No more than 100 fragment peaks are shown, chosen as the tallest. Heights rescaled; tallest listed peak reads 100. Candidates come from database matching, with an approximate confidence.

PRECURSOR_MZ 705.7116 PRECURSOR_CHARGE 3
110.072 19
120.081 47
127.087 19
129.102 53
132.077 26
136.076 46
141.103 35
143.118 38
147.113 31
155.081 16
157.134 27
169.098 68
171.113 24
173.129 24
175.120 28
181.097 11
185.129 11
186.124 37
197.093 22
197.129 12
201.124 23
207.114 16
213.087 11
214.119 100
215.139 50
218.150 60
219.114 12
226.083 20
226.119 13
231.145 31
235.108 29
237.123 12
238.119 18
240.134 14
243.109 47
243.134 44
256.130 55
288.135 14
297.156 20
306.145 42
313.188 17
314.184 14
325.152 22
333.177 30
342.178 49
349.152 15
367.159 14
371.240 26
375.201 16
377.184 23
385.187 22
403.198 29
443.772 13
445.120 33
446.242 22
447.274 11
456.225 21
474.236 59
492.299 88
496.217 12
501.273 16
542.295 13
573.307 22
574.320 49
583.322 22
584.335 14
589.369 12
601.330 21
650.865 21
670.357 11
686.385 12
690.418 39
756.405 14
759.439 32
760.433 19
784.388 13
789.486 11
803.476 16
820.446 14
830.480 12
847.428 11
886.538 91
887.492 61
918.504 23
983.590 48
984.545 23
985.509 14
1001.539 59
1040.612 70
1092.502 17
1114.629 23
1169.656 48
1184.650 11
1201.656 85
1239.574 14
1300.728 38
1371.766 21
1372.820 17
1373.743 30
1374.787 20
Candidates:
- VNQPASFAVSLNGAK(cam)GAIDAK - 0.75
- anything else - 0.25
Interpreted peaks: [(120.081, "imm. F"), (129.102, "y1-H2O"), (147.113, "y1"), (186.124, "a2"), (197.093, "b2-NH3"), (201.124, "y2-NH3"), (214.119, "b2"), (218.150, "y2"), (238.119, "int(PAS-H2O)"), (243.109, "int(NGA)"), (256.130, "int(PAS)"), (288.135, "int(ASF-H2O)"), (297.156, "int(QPA)"), (306.145, "int(ASF)"), (314.184, "a3"), (325.152, "b3-NH3"), (333.177, "y3"), (342.178, "b3"), (377.184, "int(ASFA)"), (403.198, "int(PASF)"), (474.236, "int(PASFA)"), (501.273, "y10++"), (573.307, "int(PASFAV)"), (574.320, "y6"), (601.330, "y12++"), (650.865, "y13++"), (686.385, "y14++"), (759.439, "y7"), (760.433, "y7 M+1"), (830.480, "y8"), (887.492, "y9"), (1201.656, "y12"), (1300.728, "y13"), (1371.766, "y14")]

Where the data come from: The biological source of the sample is Homo sapiens. Experimental condition: material: umbilical artery; treatment: decellularized (CHAPS then SDS detergent). Proteolysis: trypsin. Setup: LTQ, HCD.